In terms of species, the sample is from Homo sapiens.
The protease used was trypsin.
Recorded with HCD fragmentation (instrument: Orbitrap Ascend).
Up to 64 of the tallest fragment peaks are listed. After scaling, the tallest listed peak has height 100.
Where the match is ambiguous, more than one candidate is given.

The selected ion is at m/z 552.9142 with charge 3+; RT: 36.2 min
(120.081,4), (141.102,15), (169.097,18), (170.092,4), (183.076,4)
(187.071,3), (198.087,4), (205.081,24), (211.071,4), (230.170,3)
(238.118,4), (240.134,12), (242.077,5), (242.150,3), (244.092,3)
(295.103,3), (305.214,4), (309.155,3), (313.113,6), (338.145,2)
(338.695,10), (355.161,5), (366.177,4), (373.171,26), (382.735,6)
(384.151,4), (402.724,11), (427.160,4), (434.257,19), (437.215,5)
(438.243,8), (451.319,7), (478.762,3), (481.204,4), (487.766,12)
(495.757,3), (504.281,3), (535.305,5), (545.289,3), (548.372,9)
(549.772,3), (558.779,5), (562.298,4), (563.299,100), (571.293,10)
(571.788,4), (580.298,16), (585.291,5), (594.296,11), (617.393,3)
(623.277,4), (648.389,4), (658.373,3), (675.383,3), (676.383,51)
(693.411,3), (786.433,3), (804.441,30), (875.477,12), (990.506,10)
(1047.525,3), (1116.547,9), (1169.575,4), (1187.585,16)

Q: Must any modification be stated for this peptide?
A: Yes, the peptide has a TMTpro tag on the N-terminus and phosphorylation on S8.

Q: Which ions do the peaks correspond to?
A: 205.081 (y2 +AD); 373.171 (y4 +PA); 434.257 (b1 +(+304.21)-E); 563.299 (b2 +E); 676.383 (b3 +L); 804.441 (b4 +Q); 875.477 (b5 +A); 187.071 (y2-18); 355.161 (y4-18); 545.289 (b2-18); 658.373 (b3-18); 786.433 (b4-18); 535.305 (a2); 648.389 (a3); 141.102 (int(AP-28)); 169.097 (int(AP)); 240.134 (int(APA)); 242.150 (int(LQ)); 305.214 (intact tag)

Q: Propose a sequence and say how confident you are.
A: (+304.21)-EELQANGS(+79.97)APAAD (strong)

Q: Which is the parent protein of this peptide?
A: Myristoylated alanine-rich C-kinase substrate (MARCKS, P29966), residues 56 to 68.

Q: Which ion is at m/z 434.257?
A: m/z 434.257 is assigned as b1, that is, the first residue (E), charge 1+.